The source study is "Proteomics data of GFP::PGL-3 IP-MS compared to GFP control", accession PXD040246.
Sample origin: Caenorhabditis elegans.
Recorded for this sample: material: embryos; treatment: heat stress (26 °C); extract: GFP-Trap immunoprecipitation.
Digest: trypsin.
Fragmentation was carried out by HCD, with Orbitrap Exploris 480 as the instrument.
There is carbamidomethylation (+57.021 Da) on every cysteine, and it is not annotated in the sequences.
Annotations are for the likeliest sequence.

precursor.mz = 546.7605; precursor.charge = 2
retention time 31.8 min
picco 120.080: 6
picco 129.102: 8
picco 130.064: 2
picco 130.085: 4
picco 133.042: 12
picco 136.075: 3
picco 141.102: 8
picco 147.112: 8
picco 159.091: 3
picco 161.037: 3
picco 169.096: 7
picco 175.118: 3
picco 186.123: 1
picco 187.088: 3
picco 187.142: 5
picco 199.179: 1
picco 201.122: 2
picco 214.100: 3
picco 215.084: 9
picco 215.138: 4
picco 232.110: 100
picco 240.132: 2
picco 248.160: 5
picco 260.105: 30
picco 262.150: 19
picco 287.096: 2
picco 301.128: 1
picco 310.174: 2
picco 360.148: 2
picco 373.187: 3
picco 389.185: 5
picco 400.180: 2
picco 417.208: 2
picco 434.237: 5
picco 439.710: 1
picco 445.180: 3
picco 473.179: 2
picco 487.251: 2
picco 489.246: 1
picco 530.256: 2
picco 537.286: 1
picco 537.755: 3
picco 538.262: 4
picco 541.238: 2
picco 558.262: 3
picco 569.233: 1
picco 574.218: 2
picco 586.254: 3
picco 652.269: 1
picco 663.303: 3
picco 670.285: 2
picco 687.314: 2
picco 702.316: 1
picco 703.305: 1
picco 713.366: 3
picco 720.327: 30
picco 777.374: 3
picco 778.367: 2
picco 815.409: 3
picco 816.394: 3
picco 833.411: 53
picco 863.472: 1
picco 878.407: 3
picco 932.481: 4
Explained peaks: 129.10 y1-H2O+, 130.09 y1-NH3+, 133.04 a1+, 147.11 y1+, 159.09 immonium W, 232.11 a2+, 248.16 y2+, 260.11 b2+, 287.10 int. GDN, 301.13 int. NW, 373.19 b3+, 400.18 int. LGDN, 417.21 y7++, 434.24 y3+, 473.18 int. GDNW, 537.76 prec-H2O++, 538.26 prec-H2O++ isotope, 663.30 y5+, 702.32 y6-H2O+, 703.31 y6-NH3+, 720.33 y6+, 833.41 y7+, 932.48 y8+
Peptide call: CVLGDNWTK (99%)
Precursor mass error: -0.5 ppm; Protein match: Methionine--tRNA ligase, cytoplasmic (mars-1, Q20970); Protein's organism: Caenorhabditis elegans